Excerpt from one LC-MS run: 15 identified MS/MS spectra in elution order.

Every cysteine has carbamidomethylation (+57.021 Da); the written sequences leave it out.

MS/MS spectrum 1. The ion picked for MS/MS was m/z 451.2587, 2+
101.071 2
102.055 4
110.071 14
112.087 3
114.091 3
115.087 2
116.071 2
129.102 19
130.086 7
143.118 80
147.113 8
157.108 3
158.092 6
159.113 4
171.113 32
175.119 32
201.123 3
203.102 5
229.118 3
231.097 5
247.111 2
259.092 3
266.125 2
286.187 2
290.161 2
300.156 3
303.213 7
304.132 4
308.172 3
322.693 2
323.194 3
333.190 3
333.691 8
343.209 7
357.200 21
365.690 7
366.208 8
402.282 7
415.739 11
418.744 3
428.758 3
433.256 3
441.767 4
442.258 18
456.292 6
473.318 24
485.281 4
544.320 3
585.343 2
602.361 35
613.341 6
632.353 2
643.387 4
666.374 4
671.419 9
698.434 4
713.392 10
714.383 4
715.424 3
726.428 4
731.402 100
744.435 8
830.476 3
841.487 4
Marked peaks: y1 = 175.12; y2 = 303.21; y3 = 402.28; y4 = 473.32; y5 = 602.36; y6 = 731.40; y6(2+) = 366.21; y7 = 830.48; y7(2+) = 415.74; b2 = 171.11; b3 = 300.16; y1-H2O = 157.11; y1-NH3 = 158.09; y2-NH3 = 286.19; y4-NH3 = 456.29; y6-H2O = 713.39; y6-NH3 = 714.38; y6-H2O(2+) = 357.20; a2 = 143.12; internal VE-CO = 201.12; internal VE = 229.12; internal EE-CO = 231.10; internal EE = 259.09; immonium E = 102.06; immonium R-NH3 = 112.09
Proposed peptides:
  AVEEAVKR | high, 99%
Probable co-eluting peptide: RTVQQLR (2+), giving b4 = 485.28; y4 = 544.32; b5 = 613.34; y5 = 643.39; b6 = 726.43; y6 = 744.44

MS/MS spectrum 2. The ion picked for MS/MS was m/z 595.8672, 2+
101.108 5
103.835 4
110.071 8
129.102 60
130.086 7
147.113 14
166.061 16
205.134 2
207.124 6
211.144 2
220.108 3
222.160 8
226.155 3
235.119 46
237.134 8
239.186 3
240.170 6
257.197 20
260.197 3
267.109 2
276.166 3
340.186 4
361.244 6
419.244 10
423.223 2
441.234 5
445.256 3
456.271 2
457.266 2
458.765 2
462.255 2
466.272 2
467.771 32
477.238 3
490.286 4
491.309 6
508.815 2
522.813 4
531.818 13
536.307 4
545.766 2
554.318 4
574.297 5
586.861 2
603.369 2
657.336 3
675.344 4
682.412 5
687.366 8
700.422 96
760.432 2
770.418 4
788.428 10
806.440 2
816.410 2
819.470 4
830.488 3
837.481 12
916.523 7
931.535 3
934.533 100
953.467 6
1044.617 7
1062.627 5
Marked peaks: y1 = 147.11; y2 = 260.20; y3 = 361.24; y4 = 490.29; y5 = 603.37; y6 = 700.42; y7 = 837.48; y7(2+) = 419.24; y8 = 934.53; y8(2+) = 467.77; y9 = 1062.63; y9(2+) = 531.82; b2 = 257.20; b4 = 491.31; b7 = 830.49; b8 = 931.54; b8(2+) = 466.27; b9 = 1044.62; b9(2+) = 522.81; y1-H2O = 129.10; y1-NH3 = 130.09; y6-H2O = 682.41; y7-H2O = 819.47; y8-H2O = 916.52; y8-H2O(2+) = 458.77; b2-H2O = 239.19; b2-NH3 = 240.17; b8-H2O(2+) = 457.27; a1 = 101.11; precursor-H2O(2+) = 586.86; internal PH-CO = 207.12; internal PI = 211.14; internal KP = 226.16; internal PH = 235.12; internal PIE = 340.19; internal PIET = 441.23; internal PHPI = 445.26; internal PIETL = 554.32; internal PHPIE = 574.30; internal PHPIET = 675.34; immonium H = 110.07
Proposed peptides:
  KKPHPIETLK | high, 99%

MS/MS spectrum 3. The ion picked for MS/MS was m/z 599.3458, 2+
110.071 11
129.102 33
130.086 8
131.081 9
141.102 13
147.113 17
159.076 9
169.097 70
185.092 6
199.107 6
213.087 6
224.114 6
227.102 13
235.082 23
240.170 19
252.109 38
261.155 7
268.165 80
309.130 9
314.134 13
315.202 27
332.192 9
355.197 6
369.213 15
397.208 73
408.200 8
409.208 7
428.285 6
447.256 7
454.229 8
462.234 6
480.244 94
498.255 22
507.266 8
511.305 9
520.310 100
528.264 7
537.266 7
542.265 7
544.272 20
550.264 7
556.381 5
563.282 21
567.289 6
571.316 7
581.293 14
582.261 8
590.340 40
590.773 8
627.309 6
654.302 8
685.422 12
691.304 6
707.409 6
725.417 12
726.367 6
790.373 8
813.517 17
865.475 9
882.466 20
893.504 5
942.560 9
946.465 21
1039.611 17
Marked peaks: y1 = 147.11; y3 = 315.20; y4 = 428.29; y5 = 556.38; y6 = 685.42; y7 = 813.52; y8 = 942.56; y9 = 1039.61; y9(2+) = 520.31; b2 = 159.08; y1-H2O = 129.10; y1-NH3 = 130.09; y9-H2O(2+) = 511.31; b8-H2O = 865.48; a2 = 131.08; precursor-H2O(2+) = 590.34; internal PEK = 355.20; internal PEKEKL = 725.42
Proposed peptides:
  GTPEKEKLPAK | high, 99%
Probable co-eluting peptide: NHGVVM(ox)PDANK (2+), giving b2 = 252.11; y2 = 261.16; b3 = 309.13; y3 = 332.19; b4 = 408.20; b5 = 507.27; y5 = 544.27; b6 = 654.30; y6 = 691.30; y7 = 790.37; y9 = 946.47

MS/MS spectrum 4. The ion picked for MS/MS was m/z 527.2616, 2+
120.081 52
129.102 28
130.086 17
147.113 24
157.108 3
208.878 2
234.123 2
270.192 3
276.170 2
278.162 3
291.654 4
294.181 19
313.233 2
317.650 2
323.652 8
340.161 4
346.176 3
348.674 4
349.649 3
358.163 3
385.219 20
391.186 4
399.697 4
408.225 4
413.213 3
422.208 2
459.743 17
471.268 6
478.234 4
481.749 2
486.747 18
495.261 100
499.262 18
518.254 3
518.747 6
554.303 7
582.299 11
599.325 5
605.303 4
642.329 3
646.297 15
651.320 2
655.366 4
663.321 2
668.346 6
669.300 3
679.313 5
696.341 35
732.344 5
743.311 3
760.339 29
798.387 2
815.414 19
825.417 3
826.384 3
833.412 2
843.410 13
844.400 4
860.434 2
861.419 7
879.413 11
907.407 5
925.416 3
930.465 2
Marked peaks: y1 = 147.11; y2 = 294.18; y3 = 408.23; y5 = 669.30; b2 = 270.19; b3 = 385.22; b4 = 499.26; b5 = 646.30; b5(2+) = 323.65; b6 = 760.34; b7 = 907.41; y1-H2O = 129.10; y1-NH3 = 130.09; y2-H2O = 276.17; y5-CH4SO = 605.30; y7-CH4SO = 833.41; b5-CH4SO = 582.30; b6-CH4SO = 696.34; b6-NH3 = 743.31; b7-CH4SO = 843.41; a4 = 471.27; a6 = 732.34; a7 = 879.41; precursor-CH4SO(2+) = 495.26; precursor-H2O(2+) = 518.25; precursor-NH3(2+) = 518.75; immonium F = 120.08
Proposed peptides:
  RLDNM(ox)NFK | high, 99%

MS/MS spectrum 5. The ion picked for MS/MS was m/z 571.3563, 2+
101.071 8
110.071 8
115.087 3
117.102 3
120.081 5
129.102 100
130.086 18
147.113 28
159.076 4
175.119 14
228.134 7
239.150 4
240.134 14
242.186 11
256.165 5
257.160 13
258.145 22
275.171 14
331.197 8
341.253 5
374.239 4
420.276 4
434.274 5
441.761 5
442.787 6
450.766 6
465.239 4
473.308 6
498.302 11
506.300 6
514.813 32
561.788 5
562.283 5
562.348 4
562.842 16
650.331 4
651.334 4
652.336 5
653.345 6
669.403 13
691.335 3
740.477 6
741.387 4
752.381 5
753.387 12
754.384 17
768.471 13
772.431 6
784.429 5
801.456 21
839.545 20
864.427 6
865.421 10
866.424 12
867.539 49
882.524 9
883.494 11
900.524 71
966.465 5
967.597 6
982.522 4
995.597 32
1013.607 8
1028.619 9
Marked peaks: y1 = 147.11; y2 = 275.17; y3 = 374.24; y4 = 473.31; y7 = 801.46; y8 = 900.52; y8(2+) = 450.77; y9 = 1028.62; y9(2+) = 514.81; b2 = 242.19; b3 = 341.25; b6 = 669.40; b7 = 768.47; b8 = 867.54; b8(2+) = 434.27; b9 = 995.60; b9(2+) = 498.30; y1-H2O = 129.10; y1-NH3 = 130.09; y2-H2O = 257.16; y2-NH3 = 258.15; y7-NH3 = 784.43; y8-NH3 = 883.49; y8-H2O(2+) = 441.76; y9-NH3(2+) = 506.30; a7 = 740.48; a8 = 839.55; a9 = 967.60; precursor-H2O(2+) = 562.35; precursor-NH3(2+) = 562.84; internal VQ = 228.13; immonium Q = 101.07
Proposed peptides:
  IKVGRDVVQK | high, 99%

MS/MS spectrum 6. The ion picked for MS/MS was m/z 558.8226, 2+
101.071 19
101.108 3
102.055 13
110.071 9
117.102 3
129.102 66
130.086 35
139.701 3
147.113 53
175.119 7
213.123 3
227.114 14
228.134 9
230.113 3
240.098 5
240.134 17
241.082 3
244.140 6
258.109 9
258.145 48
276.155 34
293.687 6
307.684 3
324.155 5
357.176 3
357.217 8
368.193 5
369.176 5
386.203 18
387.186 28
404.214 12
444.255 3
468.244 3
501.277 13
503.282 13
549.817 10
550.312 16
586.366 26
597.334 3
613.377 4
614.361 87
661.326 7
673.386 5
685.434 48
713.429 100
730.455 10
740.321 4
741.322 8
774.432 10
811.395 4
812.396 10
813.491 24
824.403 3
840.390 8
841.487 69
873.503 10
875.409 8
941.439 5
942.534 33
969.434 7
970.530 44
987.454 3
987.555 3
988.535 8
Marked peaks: y1 = 147.11; y2 = 276.16; y3 = 404.21; y4 = 503.28; y6 = 673.39; y7 = 774.43; y8 = 873.50; b2 = 244.14; b4 = 444.26; b5 = 501.28; b6 = 614.36; b6(2+) = 307.68; b7 = 713.43; b7(2+) = 357.22; b8 = 841.49; b9 = 970.53; y1-H2O = 129.10; y1-NH3 = 130.09; y2-H2O = 258.15; y3-H2O = 386.20; y3-NH3 = 387.19; b2-NH3 = 227.11; b6-NH3 = 597.33; a6 = 586.37; a7 = 685.43; a8 = 813.49; a9 = 942.53; precursor-H2O(2+) = 549.82; precursor-NH3(2+) = 550.31; internal VQ = 228.13; internal QE-CO = 230.11; internal QE-H2O = 240.10; internal QE = 258.11; internal VQE = 357.18; immonium Q = 101.07; immonium K = 101.11; immonium E = 102.06
Proposed peptides:
  SRVTGIVQEK | high, 99%

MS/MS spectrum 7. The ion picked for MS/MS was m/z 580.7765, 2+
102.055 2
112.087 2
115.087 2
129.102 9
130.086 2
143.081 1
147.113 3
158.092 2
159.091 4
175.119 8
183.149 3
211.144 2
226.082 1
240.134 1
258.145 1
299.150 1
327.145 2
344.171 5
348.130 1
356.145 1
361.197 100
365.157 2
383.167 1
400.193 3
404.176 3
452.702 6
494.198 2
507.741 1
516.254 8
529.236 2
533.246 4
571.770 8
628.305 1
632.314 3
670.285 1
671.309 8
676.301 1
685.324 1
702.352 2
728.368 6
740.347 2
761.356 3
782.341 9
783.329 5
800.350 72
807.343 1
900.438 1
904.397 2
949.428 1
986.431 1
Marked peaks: y1 = 175.12; y2 = 361.20; y4 = 533.25; y5 = 632.31; y6 = 761.36; y8(2+) = 516.25; b3 = 400.19; b4 = 529.24; b5 = 628.31; b6 = 685.32; b7 = 800.35; b8 = 986.43; y1-NH3 = 158.09; y2-NH3 = 344.17; y7-NH3 = 900.44; y8-NH3(2+) = 507.74; b2-H2O = 226.08; b3-NH3 = 383.17; b7-H2O = 782.34; b7-NH3 = 783.33; a1 = 102.06; precursor-H2O(2+) = 571.77; immonium R-NH3 = 112.09; immonium W = 159.09
Proposed peptides:
  ENREVGDWR | high, 99%

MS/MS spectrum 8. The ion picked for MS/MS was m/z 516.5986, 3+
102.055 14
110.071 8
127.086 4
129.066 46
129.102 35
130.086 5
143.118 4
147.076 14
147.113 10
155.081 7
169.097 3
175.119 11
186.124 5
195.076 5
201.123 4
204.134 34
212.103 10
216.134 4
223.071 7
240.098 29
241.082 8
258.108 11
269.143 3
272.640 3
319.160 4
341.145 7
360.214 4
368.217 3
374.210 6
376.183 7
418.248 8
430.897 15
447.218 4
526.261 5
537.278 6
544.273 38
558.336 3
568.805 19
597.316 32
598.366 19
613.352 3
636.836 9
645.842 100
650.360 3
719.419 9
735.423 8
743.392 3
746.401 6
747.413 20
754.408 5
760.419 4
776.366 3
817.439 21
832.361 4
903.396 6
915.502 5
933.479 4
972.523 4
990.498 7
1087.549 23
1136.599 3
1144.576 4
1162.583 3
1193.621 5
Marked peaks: y1 = 147.11; y2 = 204.13; y3 = 319.16; y4 = 376.18; y5 = 447.22; y6 = 544.27; y6(2+) = 272.64; y8 = 754.41; y11 = 1136.60; y11(2+) = 568.81; y12 = 1193.62; y12(2+) = 597.32; y13(2+) = 645.84; y13(3+) = 430.90; b2 = 258.11; y1-H2O = 129.10; y1-NH3 = 130.09; y2-H2O = 186.12; y6-H2O = 526.26; y13-H2O(2+) = 636.84; b2-H2O = 240.10; b2-NH3 = 241.08; b7-H2O = 776.37; a1 = 102.06; internal PG-CO = 127.09; internal AG = 129.07; internal PG = 155.08; internal PA = 169.10; internal PAGD = 341.15; internal PGPER = 537.28
Proposed peptides:
  EQPGPERPIPAGDGK | high, 99%

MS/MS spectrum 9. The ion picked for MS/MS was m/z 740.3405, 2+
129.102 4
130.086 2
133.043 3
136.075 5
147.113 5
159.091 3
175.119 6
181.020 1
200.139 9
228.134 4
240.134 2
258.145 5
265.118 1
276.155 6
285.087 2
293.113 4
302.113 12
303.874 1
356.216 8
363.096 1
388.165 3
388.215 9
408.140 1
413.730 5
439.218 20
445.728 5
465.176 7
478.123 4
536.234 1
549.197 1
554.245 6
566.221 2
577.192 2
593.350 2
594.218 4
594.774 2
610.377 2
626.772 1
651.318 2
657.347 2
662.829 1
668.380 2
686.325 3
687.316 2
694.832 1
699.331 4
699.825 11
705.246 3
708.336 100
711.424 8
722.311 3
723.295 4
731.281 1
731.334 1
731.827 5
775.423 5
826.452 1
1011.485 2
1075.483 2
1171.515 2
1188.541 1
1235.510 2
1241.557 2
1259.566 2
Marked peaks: y1 = 175.12; y6 = 775.42; y6(2+) = 388.22; y7(2+) = 445.73; y10(2+) = 626.77; b2 = 228.13; b3 = 388.17; b6 = 705.25; y5-CH4SO = 610.38; y5-NH3 = 657.35; y6-CH4SO = 711.42; y6-CH4SO(2+) = 356.22; y7-CH4SO = 826.45; y7-CH4SO(2+) = 413.73; y9-NH3 = 1075.48; y10-CH4SO = 1188.54; y10-NH3 = 1235.51; y10-CH4SO(2+) = 594.77; b11-CH4SO = 1241.56; a2 = 200.14; precursor-CH4SO(2+) = 708.34; precursor-H2O(2+) = 731.33; precursor-NH3(2+) = 731.83; immonium C(cam) = 133.04
Proposed peptides:
  NLCSDDTPM(ox)VRR | fairly high, 90%

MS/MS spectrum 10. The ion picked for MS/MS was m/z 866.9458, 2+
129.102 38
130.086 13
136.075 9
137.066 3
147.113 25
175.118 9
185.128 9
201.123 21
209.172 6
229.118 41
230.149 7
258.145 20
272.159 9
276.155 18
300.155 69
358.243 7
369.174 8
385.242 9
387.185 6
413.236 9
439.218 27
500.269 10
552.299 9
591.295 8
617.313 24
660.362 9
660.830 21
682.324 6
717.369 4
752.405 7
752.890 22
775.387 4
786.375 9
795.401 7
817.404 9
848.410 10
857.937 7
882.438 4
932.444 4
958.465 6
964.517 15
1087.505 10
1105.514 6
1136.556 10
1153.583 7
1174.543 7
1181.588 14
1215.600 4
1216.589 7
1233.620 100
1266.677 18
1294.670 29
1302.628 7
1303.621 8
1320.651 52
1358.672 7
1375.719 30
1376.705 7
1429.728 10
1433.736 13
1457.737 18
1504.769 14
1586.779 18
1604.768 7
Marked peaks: y1 = 147.11; y2 = 276.16; y3 = 439.22; y4 = 552.30; y7 = 964.52; y9 = 1136.56; y10 = 1233.62; y10(2+) = 617.31; y11 = 1320.65; y11(2+) = 660.83; y12 = 1433.74; y12(2+) = 717.37; y13 = 1504.77; y13(2+) = 752.89; y14(2+) = 817.40; b2 = 229.12; b3 = 300.16; b4 = 413.24; b5 = 500.27; b11 = 1181.59; b11(2+) = 591.30; b12 = 1294.67; b13 = 1457.74; b14 = 1586.78; y1-H2O = 129.10; y1-NH3 = 130.09; y2-H2O = 258.15; y10-H2O = 1215.60; y10-NH3 = 1216.59; y11-NH3 = 1303.62; a2 = 201.12; a3 = 272.16; a4 = 385.24; a12 = 1266.68; precursor-H2O(2+) = 857.94; internal AL = 185.13; internal PGDRQQ = 682.32; immonium Y = 136.08
Proposed peptides:
  VEALSPGDRQQIYEK | high, 99%

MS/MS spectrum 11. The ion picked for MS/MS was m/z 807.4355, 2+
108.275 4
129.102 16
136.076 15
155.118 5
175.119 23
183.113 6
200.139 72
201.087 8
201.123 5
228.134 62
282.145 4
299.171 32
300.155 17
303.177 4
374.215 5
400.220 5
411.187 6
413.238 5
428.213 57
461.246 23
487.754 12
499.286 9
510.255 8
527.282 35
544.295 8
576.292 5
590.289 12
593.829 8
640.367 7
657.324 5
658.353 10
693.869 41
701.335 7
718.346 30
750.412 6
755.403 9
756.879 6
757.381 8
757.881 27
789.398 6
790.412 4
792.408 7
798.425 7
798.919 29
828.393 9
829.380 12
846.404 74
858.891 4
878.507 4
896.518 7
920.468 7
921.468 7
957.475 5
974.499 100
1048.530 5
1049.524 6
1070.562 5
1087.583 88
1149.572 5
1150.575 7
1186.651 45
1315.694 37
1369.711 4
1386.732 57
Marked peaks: y1 = 175.12; y2 = 303.18; y3 = 374.22; y4 = 461.25; y5 = 590.29; y6 = 718.35; y7 = 846.40; y8 = 974.50; y8(2+) = 487.75; y9 = 1087.58; y9(2+) = 544.30; y10 = 1186.65; y10(2+) = 593.83; y11 = 1315.69; y11(2+) = 658.35; y12 = 1386.73; y12(2+) = 693.87; y13(2+) = 750.41; b2 = 228.13; b3 = 299.17; b4 = 428.21; b5 = 527.28; b6 = 640.37; b8 = 896.52; y7-H2O = 828.39; y7-NH3 = 829.38; y8-NH3 = 957.48; y9-NH3 = 1070.56; y12-NH3 = 1369.71; b3-NH3 = 282.15; b4-NH3 = 411.19; b5-NH3 = 510.26; b8-H2O = 878.51; a2 = 200.14; a4 = 400.22; a5 = 499.29; precursor-H2O(2+) = 798.43; precursor-NH3(2+) = 798.92; internal AE = 201.09; internal AEV = 300.16; internal IAEV = 413.24
Proposed peptides:
  NIAEVIKQQESAQR | high, 99%

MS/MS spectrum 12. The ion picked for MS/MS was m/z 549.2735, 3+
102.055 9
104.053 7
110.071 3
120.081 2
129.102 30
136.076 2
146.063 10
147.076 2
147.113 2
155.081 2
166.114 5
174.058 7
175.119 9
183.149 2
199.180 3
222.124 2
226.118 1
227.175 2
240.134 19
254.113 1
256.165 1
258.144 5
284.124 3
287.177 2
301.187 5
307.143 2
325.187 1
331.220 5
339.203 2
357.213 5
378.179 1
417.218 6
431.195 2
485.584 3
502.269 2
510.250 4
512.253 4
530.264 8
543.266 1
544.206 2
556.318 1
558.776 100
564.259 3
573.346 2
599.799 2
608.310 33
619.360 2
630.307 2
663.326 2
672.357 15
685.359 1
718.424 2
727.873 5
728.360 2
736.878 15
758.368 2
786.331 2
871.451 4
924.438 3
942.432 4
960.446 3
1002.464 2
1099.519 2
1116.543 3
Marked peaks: y1 = 175.12; y2 = 331.22; y2(2+) = 166.11; y4 = 573.35; y4(2+) = 287.18; y6(2+) = 417.22; y8(2+) = 510.25; y9 = 1116.54; y9(2+) = 558.78; y10(2+) = 608.31; y11(2+) = 672.36; y12(2+) = 736.88; b1 = 174.06; b3 = 431.20; b4 = 530.26; y3-NH3(2+) = 222.12; y4-NH3 = 556.32; y5-NH3 = 685.36; y8-NH3 = 1002.46; y9-NH3 = 1099.52; y10-NH3(2+) = 599.80; y12-H2O(2+) = 727.87; y12-NH3(2+) = 728.36; b4-H2O = 512.25; a1 = 146.06; a4 = 502.27; precursor-H2O(3+) = 543.27; internal PG = 155.08; internal EK-H2O = 240.13; internal EK = 258.14; internal PGE = 284.12; internal EKV-H2O = 339.20; internal EKV = 357.21; internal PGEME = 544.21; immonium E = 102.06; immonium M = 104.05
Proposed peptides:
  (ac)-MEKVPGEMEIERR | high, 99%
Probable co-eluting peptide: SSGGFVWACK (2+), giving y1 = 147.11; y2 = 307.14; y3 = 378.18; y4 = 564.26; y5 = 663.33; y8 = 924.44

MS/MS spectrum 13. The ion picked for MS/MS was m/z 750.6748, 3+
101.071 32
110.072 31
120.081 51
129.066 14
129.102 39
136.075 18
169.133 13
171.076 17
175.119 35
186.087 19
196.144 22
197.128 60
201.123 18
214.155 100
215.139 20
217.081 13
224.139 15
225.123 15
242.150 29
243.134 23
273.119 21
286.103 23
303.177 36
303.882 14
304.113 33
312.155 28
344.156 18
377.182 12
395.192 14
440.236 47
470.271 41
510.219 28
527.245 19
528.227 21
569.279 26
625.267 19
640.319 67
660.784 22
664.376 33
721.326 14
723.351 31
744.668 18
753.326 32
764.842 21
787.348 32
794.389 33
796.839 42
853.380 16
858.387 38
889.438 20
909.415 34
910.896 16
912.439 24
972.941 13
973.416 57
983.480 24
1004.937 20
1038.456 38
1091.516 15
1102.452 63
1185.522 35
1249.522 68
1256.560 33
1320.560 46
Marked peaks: y1 = 175.12; y2 = 303.18; y3 = 440.24; y4 = 569.28; y5 = 640.32; y6 = 787.35; y7 = 858.39; y8 = 973.42; y9 = 1102.45; y10 = 1249.52; y10(2+) = 625.27; y11 = 1320.56; y11(2+) = 660.78; y13(2+) = 753.33; y14(2+) = 796.84; y15(2+) = 853.38; y16(2+) = 910.90; y18(2+) = 1004.94; b2 = 242.15; b19(2+) = 1038.46; y6-CH4SO = 723.35; y7-CH4SO = 794.39; y8-CH4SO = 909.42; y10-CH4SO = 1185.52; y11-CH4SO = 1256.56; y13-CH4SO(2+) = 721.33; y14-CH4SO(2+) = 764.84; y18-CH4SO(2+) = 972.94; b2-H2O = 224.14; b2-NH3 = 225.12; b3-NH3 = 312.16; b5-H2O = 527.25; b5-NH3 = 528.23; b9-H2O = 912.44; b10-H2O = 983.48; a1 = 101.07; a2 = 214.16; precursor-H2O(3+) = 744.67; internal GQ = 186.09; internal LS = 201.12; internal TD = 217.08; internal SGQ = 273.12; internal STD-H2O = 286.10; internal STD = 304.11; internal SGQA = 344.16; immonium H = 110.07; immonium F = 120.08
Proposed peptides:
  QLSTDLSGQAFEDAM(ox)AEHQR | high, 99%

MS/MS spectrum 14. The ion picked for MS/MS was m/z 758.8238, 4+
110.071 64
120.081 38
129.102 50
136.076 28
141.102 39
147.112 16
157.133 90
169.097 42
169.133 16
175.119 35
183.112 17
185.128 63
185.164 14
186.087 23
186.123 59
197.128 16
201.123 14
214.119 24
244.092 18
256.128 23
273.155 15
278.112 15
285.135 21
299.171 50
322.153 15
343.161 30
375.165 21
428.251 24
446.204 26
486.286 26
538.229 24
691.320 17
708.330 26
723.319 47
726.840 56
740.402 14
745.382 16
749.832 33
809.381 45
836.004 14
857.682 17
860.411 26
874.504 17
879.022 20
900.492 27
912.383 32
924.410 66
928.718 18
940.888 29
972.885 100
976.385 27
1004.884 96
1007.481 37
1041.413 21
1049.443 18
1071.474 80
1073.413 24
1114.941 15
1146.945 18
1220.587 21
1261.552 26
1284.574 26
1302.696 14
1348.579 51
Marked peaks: y1 = 175.12; y8 = 976.39; y16(2+) = 1004.88; y17(2+) = 1073.41; y18(2+) = 1146.95; y20(3+) = 836.00; y21(3+) = 879.02; b2 = 185.13; b3 = 299.17; y8-CH4SO = 912.38; y9-CH4SO = 1049.44; y16-CH4SO(2+) = 972.89; y17-CH4SO(2+) = 1041.41; a2 = 157.13; internal NVE = 343.16; immonium H = 110.07; immonium F = 120.08; immonium Y = 136.08
Proposed peptides:
  LANVENVFHPVECSYCHSESM(ox)M(ox)GFR | fairly high, 90%

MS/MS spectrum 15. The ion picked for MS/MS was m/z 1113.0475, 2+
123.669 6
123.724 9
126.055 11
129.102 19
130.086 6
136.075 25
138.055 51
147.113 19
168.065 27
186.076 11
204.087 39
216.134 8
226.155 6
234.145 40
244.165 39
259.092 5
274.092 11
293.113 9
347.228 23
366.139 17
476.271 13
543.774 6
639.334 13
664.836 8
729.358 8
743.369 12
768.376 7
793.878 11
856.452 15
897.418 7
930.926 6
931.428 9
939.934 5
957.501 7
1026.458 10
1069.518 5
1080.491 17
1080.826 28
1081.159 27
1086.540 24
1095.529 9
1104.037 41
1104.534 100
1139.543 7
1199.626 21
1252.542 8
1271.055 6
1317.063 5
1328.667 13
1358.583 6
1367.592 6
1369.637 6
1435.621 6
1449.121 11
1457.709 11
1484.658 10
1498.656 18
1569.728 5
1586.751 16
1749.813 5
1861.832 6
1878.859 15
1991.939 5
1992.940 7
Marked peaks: y1 = 147.11; y2 = 234.15; y3 = 347.23; y4 = 476.27; y5 = 639.33; y6 = 768.38; y7 = 897.42; y8 = 1026.46; y9 = 1139.54; y11 = 1369.64; b6 = 743.37; b7 = 856.45; b8 = 957.50; b9 = 1086.54; b9(2+) = 543.77; b10 = 1199.63; b11 = 1328.67; b11(2+) = 664.84; b12 = 1457.71; b12(2+) = 729.36; b13 = 1586.75; b13(2+) = 793.88; b14 = 1749.81; b15 = 1878.86; b15(2+) = 939.93; b16 = 1991.94; y1-H2O = 129.10; y1-NH3 = 130.09; y2-H2O = 216.13; b9-NH3 = 1069.52; b13-NH3 = 1569.73; b15-NH3 = 1861.83; b15-H2O(2+) = 930.93; b15-NH3(2+) = 931.43; precursor-H2O(2+) = 1104.04; precursor-NH3(2+) = 1104.53; internal EE = 259.09; internal EY = 293.11; immonium Y = 136.08; b16+i = 1992.94
Proposed peptides:
  QREVTEITEIEEEYEISK | high, 99%

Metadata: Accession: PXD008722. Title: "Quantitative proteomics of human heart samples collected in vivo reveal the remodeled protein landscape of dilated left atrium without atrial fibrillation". The sample originates from Homo sapiens. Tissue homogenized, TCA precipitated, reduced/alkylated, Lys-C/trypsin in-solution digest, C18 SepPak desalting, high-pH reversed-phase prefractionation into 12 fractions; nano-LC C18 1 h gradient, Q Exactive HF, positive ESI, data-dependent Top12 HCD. Experimental condition: material: right atrium biopsy; clinical group: mitral valve regurgitation; fraction: 10. enzyme=trypsin. Fragmented using HCD.